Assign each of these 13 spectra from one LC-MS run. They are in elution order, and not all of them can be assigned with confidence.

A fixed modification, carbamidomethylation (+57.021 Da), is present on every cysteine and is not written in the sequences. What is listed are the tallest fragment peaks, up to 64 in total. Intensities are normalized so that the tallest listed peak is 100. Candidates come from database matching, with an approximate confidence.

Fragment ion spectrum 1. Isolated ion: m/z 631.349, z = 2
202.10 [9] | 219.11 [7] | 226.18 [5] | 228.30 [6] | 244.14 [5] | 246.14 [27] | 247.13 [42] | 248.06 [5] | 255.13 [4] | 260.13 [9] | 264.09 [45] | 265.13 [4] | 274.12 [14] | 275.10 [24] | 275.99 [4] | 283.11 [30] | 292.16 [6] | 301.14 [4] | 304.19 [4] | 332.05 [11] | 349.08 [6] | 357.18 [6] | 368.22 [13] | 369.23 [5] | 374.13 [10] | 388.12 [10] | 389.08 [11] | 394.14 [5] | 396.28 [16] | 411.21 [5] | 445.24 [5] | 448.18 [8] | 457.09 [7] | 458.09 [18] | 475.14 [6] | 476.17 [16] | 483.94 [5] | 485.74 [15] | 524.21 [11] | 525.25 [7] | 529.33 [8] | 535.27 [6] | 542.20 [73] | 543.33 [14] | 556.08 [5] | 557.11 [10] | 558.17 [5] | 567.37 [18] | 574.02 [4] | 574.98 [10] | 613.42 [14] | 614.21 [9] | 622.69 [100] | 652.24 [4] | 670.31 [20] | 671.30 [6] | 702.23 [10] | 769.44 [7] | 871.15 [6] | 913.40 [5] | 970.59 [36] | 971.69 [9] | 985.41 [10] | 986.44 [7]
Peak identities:
260.13 y2
374.13 y3
445.24 y4
542.20 y5
670.31 y6
769.44 y7
913.40 y9
970.59 y10
485.74 y10++
567.37 y11++
292.16 b2
349.08 b3
357.18 y3-NH3
524.21 y5-H2O
274.12 b2-H2O
275.10 b2-NH3
332.05 b3-NH3
388.12 b4-H2O
389.08 b4-NH3
475.14 b5-H2O
476.17 b5-NH3
574.02 b6-H2O
702.23 b7-H2O
985.41 b10-NH3
264.09 a2
622.69 prec-H2O++
543.33 y5 isotope
671.30 y6 isotope
971.69 y10 isotope
986.44 b10-NH3 isotope
Best candidate: QYGGSVKPANIK
Match probability: 0.99
PTMs: none
Cleavages seen: 9 of 11
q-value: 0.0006
Protein: Triosephosphate isomerase (tpiA, P27876)
Termini: one end was not made by the enzyme

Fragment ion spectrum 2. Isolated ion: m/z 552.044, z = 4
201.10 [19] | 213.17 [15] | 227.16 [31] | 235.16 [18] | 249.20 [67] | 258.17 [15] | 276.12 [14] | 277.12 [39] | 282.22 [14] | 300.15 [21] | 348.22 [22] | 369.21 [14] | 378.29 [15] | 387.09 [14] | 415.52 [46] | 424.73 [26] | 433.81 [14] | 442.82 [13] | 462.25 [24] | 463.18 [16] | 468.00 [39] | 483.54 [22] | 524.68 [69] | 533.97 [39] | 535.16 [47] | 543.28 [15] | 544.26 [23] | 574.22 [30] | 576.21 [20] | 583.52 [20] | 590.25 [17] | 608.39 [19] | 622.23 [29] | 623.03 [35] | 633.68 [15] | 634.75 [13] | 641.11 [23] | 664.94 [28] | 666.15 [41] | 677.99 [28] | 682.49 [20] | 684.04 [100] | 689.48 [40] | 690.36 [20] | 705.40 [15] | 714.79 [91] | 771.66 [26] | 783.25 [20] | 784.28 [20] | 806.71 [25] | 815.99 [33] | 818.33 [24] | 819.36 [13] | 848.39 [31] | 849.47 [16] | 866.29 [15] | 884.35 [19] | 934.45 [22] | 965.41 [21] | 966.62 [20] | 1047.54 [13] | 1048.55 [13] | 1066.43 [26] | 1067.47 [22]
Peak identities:
535.16 y5
934.45 y9
468.00 y9++
1047.54 y10
524.68 y10++
574.22 y11++
622.23 y12++
415.52 y12+++
666.15 y13++
544.26 y16+++
965.41 y19++
277.12 b2
348.22 b3
576.21 b5
884.35 b17++
249.20 a2
Best candidate: IYAVEPSDSPVLSGGK[Butyryl]PGPHK
Match probability: 0.80

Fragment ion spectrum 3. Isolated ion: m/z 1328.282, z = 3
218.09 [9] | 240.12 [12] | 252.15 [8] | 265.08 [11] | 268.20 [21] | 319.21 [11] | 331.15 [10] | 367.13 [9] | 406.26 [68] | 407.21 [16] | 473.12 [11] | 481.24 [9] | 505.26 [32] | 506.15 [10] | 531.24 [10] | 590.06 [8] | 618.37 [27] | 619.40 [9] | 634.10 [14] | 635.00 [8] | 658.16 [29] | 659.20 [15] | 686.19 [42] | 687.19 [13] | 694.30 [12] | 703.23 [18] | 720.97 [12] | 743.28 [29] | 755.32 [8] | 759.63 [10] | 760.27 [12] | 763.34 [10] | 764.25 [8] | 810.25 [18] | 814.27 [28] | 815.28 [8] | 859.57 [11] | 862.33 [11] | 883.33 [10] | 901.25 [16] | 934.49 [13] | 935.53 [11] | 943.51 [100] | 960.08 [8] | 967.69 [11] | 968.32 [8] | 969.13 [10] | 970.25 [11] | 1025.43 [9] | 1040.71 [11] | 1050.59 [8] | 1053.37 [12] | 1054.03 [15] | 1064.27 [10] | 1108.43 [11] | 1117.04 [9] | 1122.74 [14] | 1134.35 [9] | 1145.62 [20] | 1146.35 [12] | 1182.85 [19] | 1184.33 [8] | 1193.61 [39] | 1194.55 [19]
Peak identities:
218.09 y2
319.21 y3
406.26 y4
505.26 y5
618.37 y6
755.32 y7
859.57 y16++
943.51 y18++
1054.03 y20++
331.15 b3
686.19 b6
743.28 b7
814.27 b8
901.25 b9
883.33 b9-H2O
1193.61 b32+++ or b11
407.21 y4 isotope
506.15 y5 isotope
619.40 y6 isotope
687.19 b6 isotope
815.28 b8 isotope
Best candidate: GICSMHGASYEYTYEQGYPAVVN[Deamidated]HPAETNHLVSTAK
Match probability: 0.45
Could also be: GICSMHGASYEYTYEQGYPAVVNHPAETNHLVSTAK at M+1, probability 0.20; GICSMHGASYEYTYEQGYPAVVNHPAETN[Deamidated]HLVSTAK, probability 0.20
Protein: Putative amidohydrolase YhaA (yhaA, O07598)

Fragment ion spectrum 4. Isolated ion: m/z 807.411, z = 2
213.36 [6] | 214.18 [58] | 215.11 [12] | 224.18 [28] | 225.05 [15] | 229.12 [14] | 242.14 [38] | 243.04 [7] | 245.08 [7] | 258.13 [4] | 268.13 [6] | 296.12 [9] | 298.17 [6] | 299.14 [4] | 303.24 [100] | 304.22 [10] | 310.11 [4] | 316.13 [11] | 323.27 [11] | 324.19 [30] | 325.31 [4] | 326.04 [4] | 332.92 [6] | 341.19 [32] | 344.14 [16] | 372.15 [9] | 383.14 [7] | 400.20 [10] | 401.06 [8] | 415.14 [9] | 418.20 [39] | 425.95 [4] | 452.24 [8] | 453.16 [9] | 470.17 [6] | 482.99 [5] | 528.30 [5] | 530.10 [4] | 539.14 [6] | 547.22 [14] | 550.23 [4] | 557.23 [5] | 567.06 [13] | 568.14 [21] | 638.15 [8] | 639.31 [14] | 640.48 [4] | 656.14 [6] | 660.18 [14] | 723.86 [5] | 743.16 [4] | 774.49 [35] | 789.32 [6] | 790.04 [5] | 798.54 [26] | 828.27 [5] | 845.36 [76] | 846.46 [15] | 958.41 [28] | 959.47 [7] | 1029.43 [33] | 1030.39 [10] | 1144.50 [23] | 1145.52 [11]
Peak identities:
303.24 y3
418.20 y4
547.22 y5
660.18 y6
774.49 y7
845.36 y8
958.41 y9
1029.43 y10
1144.50 y11
242.14 b2
341.19 b3
470.17 b4
229.12 y2-NH3
400.20 y4-H2O
530.10 y5-NH3
828.27 y8-NH3
224.18 b2-H2O
323.27 b3-H2O
324.19 b3-NH3
452.24 b4-H2O
453.16 b4-NH3
568.14 b5-NH3
638.15 b6-H2O
639.31 b6-NH3
214.18 a2
557.23 a5
798.54 prec-H2O++
640.48 b6-NH3 isotope
846.46 y8 isotope
959.47 y9 isotope
1030.39 y10 isotope
1145.52 y11 isotope
Best candidate: QLVEDAIANLEN[Deamidated]GAR
Match probability: 0.95
PTMs: deamidation on N12
Cleavages seen: 11 of 14
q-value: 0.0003
Protein: Cystathionine gamma-synthase/O-acetylhomoserine (thiol)-lyase (metI, O31631)

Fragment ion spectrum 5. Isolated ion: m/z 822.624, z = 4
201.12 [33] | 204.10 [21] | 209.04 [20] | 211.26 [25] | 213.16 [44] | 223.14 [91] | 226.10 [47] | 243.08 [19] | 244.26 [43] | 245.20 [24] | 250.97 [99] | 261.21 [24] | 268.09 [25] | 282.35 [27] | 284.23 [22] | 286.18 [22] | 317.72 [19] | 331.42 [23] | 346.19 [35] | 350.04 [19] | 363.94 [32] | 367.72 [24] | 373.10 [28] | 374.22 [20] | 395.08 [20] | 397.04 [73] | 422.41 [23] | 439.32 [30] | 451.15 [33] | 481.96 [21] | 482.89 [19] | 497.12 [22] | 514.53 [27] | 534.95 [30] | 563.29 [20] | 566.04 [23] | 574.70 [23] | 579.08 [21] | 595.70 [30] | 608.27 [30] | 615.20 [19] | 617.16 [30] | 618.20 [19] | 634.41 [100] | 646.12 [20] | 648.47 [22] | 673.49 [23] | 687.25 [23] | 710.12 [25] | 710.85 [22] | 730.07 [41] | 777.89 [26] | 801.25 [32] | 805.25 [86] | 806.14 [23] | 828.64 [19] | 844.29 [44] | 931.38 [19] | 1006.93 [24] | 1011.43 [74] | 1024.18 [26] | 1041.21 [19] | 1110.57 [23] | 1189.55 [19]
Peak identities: no ion series assigned
Best candidate: no peptide assigned

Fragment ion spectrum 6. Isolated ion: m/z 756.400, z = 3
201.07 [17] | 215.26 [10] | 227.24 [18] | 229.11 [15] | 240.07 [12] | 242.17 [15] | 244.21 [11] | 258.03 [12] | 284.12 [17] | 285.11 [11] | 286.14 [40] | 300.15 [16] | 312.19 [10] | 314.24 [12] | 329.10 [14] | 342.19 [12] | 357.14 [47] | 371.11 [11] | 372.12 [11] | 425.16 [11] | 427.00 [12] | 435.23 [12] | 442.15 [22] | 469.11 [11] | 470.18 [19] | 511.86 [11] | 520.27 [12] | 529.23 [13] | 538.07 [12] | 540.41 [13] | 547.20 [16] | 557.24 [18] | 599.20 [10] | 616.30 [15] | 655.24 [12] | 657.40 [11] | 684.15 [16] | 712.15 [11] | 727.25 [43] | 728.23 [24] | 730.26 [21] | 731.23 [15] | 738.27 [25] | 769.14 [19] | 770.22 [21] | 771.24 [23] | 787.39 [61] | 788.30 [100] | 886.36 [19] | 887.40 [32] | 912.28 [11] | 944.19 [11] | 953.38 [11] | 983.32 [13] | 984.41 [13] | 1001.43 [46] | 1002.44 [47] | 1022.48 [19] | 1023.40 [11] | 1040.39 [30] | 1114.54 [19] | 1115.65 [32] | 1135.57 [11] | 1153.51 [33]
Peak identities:
371.11 y3
529.23 y5
616.30 y6
730.26 y7
787.39 y8
886.36 y9
1001.43 y10
1114.54 y11
286.14 b3
357.14 b4
470.18 b5
727.25 b7
953.38 b9
1040.39 b10
1153.51 b11
599.20 y6-NH3
1022.48 b10-H2O
1135.57 b11-H2O
258.03 a3
329.10 a4
442.15 a5
728.23 b7 isotope
Best candidate: GIDALKEPESLLDVGNSGTT[Dehydrated]IR
Match probability: 0.35
Could also be: GIDALKEPESLLDVGNS[Dehydrated]GTTIR, probability 0.25; GIDALKEPESLLDVGNSGT[Dehydrated]TIR, probability 0.25
Protein: 3-phosphoshikimate 1-carboxyvinyltransferase (aroA, P20691)

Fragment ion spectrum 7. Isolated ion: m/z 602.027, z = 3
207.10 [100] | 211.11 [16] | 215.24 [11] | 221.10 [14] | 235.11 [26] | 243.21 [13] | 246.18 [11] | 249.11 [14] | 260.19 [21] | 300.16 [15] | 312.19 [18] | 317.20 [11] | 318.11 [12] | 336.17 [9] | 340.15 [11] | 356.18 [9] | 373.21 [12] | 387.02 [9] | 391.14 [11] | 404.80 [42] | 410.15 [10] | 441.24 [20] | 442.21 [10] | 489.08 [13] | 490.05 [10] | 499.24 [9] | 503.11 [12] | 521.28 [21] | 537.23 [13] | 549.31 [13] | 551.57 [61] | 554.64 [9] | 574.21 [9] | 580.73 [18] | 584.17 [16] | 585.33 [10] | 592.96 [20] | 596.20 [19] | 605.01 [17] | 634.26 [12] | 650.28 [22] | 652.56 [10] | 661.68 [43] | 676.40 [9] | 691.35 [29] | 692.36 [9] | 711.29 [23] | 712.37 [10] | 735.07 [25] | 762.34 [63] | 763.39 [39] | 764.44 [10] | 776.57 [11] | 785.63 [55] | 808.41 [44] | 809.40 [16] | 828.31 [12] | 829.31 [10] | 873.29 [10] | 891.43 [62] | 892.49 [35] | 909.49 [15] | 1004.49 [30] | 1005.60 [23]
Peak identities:
260.19 y2
373.21 y3
711.29 y7
808.41 y8
404.80 y8++
909.49 y9
554.64 y10++
605.01 y11++
661.68 y12++
735.07 y13++
785.63 y14++
235.11 b2
336.17 b3
318.11 b3-H2O
207.10 a2
356.18 y3-NH3 or y7++
712.37 y7 isotope
809.40 y8 isotope
Best candidate: SFTFITK[Butyryl]TPPAAVLLK
Match probability: 0.80

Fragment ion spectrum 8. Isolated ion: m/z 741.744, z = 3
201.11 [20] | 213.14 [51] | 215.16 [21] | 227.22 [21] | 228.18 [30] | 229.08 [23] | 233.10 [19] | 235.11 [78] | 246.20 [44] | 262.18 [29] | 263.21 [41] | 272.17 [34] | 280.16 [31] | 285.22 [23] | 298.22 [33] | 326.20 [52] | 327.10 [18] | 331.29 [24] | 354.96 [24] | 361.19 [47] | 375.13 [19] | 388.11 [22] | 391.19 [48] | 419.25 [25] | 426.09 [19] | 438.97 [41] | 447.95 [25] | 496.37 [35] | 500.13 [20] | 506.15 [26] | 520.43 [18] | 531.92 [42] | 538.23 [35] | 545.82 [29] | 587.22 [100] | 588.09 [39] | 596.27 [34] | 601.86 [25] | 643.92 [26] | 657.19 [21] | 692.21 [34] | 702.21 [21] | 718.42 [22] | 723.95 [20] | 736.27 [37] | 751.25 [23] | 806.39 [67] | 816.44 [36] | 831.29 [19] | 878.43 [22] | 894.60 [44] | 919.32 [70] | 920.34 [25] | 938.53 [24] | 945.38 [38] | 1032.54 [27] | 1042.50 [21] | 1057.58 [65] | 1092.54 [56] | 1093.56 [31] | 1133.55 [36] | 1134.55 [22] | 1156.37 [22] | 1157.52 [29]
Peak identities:
272.17 y2
419.25 y3
506.15 y4
692.21 y5
806.39 y6
919.32 y7
1032.54 y8
1133.55 y9
736.27 b6
447.95 b8++
496.37 b9++
331.29 b9+++
545.82 b10++
596.27 b11++
718.42 b6-H2O
643.92 b12-H2O++
920.34 y7 isotope
1134.55 y9 isotope
Best candidate: HVK[Butyryl]GMLTGPVTILNWSFPR
Match probability: 0.75

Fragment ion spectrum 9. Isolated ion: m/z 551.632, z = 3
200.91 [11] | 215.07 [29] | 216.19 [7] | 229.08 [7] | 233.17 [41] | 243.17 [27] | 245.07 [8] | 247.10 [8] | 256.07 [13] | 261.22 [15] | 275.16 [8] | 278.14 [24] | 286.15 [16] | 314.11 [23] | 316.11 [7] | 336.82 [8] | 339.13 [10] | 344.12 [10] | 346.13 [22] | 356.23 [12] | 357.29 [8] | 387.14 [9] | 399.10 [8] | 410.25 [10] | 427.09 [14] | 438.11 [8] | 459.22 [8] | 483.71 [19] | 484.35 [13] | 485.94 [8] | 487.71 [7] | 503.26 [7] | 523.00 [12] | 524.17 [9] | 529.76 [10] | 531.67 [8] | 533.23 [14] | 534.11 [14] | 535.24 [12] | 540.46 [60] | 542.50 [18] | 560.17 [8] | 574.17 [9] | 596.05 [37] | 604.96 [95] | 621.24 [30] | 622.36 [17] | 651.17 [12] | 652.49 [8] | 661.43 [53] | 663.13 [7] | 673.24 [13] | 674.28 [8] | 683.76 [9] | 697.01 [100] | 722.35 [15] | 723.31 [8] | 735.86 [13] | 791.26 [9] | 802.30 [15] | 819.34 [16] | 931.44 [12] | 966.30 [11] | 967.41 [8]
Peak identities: no ion series assigned
Best candidate: unassigned

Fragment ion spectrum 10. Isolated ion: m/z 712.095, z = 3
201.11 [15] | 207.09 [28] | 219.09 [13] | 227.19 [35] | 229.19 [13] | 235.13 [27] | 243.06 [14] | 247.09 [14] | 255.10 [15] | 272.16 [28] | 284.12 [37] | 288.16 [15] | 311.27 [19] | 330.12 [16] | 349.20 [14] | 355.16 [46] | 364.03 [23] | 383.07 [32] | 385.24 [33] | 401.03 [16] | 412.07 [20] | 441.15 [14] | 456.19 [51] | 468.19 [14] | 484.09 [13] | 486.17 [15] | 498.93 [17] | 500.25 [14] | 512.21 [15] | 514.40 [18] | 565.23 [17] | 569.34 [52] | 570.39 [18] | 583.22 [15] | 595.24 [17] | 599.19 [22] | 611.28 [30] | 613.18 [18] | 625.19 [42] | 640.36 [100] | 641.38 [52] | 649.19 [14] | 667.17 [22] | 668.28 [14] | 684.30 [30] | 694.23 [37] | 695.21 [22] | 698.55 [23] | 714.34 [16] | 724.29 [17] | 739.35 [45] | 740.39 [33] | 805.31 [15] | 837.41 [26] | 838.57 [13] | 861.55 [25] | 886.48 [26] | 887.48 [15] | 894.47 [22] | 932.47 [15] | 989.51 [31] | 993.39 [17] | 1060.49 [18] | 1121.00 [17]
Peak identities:
272.16 y2
385.24 y3
456.19 y4
569.34 y5
640.36 y6
739.35 y7
886.48 y8
227.19 b2
837.41 b7
894.47 b8
625.19 b11++
698.55 b12++
932.47 b17++
255.10 y2-NH3
570.39 y5 isotope
641.38 y6 isotope
838.57 b7 isotope
887.48 y8 isotope
Best candidate: LLIEK[Butyryl]GIGPEQFVALALPR
Match probability: 0.80

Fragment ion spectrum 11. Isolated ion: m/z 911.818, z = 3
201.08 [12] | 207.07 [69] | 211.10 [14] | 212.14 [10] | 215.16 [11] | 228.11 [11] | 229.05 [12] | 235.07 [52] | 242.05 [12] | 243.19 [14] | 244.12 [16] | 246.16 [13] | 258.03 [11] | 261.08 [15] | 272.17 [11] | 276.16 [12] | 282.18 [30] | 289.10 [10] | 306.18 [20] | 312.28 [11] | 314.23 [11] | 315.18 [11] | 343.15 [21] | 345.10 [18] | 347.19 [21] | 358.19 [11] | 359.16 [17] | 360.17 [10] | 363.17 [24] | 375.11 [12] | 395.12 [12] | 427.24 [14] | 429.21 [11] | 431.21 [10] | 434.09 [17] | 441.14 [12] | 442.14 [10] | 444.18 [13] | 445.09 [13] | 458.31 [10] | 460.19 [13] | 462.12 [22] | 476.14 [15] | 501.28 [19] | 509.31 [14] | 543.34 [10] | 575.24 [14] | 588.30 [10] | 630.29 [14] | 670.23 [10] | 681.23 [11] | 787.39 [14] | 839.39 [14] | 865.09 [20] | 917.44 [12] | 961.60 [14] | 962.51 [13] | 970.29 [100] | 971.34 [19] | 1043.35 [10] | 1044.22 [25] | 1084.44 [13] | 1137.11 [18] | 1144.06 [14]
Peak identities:
246.16 y2
347.19 y3
476.14 y4
575.24 y5
501.28 y8++
865.09 y15++
970.29 y17++
235.07 b2
306.18 b3
363.17 b4
462.12 b5
228.11 y2-H2O
345.10 b4-H2O
444.18 b5-H2O
630.29 b7-H2O
207.07 a2
Best candidate: SFAGVDAFPIALNTNDVDK[Butyryl]IVETVK
Match probability: 0.40

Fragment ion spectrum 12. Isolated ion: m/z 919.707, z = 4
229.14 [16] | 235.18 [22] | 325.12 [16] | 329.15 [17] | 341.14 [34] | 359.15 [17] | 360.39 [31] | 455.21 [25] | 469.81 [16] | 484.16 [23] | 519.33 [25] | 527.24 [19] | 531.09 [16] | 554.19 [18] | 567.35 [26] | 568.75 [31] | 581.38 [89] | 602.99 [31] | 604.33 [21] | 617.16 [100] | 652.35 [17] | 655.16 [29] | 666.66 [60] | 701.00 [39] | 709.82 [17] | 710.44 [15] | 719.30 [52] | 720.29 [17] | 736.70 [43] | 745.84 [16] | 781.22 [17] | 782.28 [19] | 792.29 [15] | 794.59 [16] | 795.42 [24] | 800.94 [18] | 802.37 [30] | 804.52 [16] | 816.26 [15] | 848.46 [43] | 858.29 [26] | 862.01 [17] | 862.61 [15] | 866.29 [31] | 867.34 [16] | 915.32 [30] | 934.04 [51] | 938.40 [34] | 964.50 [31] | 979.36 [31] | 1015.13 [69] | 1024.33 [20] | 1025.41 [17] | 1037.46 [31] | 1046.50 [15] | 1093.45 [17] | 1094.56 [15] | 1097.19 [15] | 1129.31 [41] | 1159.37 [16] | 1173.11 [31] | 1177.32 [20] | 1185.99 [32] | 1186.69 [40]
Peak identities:
719.30 y5
866.29 y6
979.36 y7
1093.45 y19++
1129.31 y20++
359.15 b3
531.09 b5
782.28 b7
1024.33 b9
581.38 b10++
709.82 b13++
934.04 b17++
862.01 b25+++
341.14 b3-H2O
848.46 y15++ or y6-H2O
720.29 y5 isotope
867.34 y6 isotope
Best candidate: GDWATHNIEHAVSAVYDIPHAGGLAILFPNWM[Oxidation]R at M+1
Match probability: 0.95
PTMs: oxidation on M32
Cleavages seen: 12 of 32
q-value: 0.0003
Protein: Probable NADH-dependent butanol dehydrogenase 1 (yugJ, O05239)

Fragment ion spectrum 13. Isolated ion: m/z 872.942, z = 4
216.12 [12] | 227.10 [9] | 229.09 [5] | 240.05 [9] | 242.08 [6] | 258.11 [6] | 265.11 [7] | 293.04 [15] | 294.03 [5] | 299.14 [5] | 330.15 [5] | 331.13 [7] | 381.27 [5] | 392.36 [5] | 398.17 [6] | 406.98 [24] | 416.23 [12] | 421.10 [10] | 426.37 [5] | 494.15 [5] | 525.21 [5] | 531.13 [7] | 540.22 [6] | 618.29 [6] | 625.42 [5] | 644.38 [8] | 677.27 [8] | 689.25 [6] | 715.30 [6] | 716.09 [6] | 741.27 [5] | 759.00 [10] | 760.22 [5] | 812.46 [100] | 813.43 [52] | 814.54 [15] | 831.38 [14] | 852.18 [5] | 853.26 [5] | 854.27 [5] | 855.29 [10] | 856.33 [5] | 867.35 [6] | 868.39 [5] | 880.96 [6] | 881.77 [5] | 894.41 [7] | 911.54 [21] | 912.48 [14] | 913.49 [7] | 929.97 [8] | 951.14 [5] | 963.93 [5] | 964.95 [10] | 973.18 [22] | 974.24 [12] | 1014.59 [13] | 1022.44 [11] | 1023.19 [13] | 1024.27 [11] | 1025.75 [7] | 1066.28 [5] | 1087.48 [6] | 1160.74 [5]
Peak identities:
416.23 y3
644.38 y5
812.46 y7
406.98 y7++
911.54 y8
216.12 b2
867.35 b8
831.38 b16++
880.96 b17++
973.18 b19++
1022.44 b20++
813.43 y7 isotope
912.48 y8 isotope
Best candidate: SQSSNDTFPTAM[Oxidation]HVAAVLAVYEQ[Deamidated]LVPALDQLR
Match probability: 0.30

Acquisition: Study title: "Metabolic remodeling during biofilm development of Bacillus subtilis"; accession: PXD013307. The specimen is from Bacillus subtilis subsp. subtilis NCIB 3610 = ATCC 6051 = DSM 10. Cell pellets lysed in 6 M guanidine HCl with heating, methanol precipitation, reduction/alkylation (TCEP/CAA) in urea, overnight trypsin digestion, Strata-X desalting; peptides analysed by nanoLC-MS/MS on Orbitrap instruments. Recorded for this sample: strain: NCIB 3610; material: pellicle biofilm cells; time: 28 h. Cleaved with trypsin. How were the ions fragmented? By HCD. Fragment masses are of low resolution, good to about 0.5 m/z.